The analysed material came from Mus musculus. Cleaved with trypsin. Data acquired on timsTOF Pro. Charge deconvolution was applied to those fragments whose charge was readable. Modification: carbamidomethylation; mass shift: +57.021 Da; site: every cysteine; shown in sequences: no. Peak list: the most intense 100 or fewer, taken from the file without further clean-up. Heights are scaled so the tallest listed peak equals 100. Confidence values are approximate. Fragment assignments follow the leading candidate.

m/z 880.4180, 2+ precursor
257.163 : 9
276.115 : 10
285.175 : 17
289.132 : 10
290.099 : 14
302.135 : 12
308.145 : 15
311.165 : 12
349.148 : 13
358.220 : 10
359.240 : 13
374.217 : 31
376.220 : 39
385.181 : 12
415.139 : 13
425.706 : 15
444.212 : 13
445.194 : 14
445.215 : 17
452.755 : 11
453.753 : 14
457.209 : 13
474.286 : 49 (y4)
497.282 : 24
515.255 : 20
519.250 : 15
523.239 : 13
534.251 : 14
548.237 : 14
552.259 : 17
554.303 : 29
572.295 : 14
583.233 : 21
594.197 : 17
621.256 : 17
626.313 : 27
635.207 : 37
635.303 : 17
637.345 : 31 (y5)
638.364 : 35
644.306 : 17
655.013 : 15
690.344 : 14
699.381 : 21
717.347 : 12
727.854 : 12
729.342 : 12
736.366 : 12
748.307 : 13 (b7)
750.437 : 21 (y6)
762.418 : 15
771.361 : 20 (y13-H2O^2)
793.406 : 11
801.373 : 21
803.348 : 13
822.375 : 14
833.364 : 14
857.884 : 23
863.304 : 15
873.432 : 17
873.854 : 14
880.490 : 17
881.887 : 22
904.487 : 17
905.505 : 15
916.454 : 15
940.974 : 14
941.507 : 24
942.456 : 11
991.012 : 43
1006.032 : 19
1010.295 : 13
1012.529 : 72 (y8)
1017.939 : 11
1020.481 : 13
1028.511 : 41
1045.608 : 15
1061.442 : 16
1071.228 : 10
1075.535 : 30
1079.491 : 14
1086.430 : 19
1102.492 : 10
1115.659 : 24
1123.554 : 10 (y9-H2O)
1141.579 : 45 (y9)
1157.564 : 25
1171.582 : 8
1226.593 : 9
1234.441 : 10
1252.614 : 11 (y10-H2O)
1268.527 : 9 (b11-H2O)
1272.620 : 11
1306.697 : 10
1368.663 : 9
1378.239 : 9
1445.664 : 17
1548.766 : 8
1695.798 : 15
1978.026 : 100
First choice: LSSSDEEDFLYVDIK
ID confidence: high, 90%
PTMs: none
Monoisotopic mass: 1758.8200 Da
Intensity explained: 15%
Bond coverage: 5 of 14
From protein: Murinoglobulin-1 (Mug1, P28665)
Position in protein: 94-108
Species: Mus musculus
Stretches of unproven order: L1-E6, D8-F9, V12-K15